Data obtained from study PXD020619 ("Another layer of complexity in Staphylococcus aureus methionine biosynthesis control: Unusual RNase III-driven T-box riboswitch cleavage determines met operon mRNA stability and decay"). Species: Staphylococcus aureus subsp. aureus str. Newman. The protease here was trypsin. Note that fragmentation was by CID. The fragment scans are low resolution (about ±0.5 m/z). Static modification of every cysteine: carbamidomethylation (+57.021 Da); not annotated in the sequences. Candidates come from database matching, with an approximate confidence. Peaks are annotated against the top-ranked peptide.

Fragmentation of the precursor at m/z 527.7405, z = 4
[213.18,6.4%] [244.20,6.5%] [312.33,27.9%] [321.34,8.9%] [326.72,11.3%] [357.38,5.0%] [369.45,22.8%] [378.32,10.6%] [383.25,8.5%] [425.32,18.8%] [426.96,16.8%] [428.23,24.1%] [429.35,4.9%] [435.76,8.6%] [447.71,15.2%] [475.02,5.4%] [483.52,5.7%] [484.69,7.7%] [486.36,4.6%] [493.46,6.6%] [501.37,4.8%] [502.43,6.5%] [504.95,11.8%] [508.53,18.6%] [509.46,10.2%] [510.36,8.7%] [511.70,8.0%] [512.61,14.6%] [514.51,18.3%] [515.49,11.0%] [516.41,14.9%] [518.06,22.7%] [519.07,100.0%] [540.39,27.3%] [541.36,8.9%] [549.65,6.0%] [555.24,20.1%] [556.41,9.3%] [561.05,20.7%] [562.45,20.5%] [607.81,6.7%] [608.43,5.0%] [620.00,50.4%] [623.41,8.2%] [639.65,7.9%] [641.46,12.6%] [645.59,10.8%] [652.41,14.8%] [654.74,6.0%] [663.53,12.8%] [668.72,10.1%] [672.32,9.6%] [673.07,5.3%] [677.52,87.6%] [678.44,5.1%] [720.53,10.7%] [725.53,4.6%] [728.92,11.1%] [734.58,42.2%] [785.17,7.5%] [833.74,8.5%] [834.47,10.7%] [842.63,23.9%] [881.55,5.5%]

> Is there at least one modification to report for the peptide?
None.

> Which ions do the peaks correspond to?
312.33 y2
425.32 y3
213.18 y3^2
540.39 y4
641.46 y5
321.34 y5^2
378.32 y6^2
435.76 y7^2
493.46 y8^2
607.81 y10^2
672.32 y11^2
728.92 y12^2
428.23 b4
652.41 b6
326.72 b6^2
383.25 b7^2
504.95 b9^2
562.45 b10^2
620.00 b11^2
677.52 b12^2
734.58 b13^2
842.63 b15^2
623.41 y5-H2O
725.53 b13-H2O^2
429.35 b4+i
541.36 y4+i

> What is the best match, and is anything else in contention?
1. ARAESHLENDDDNTDIHR: 99%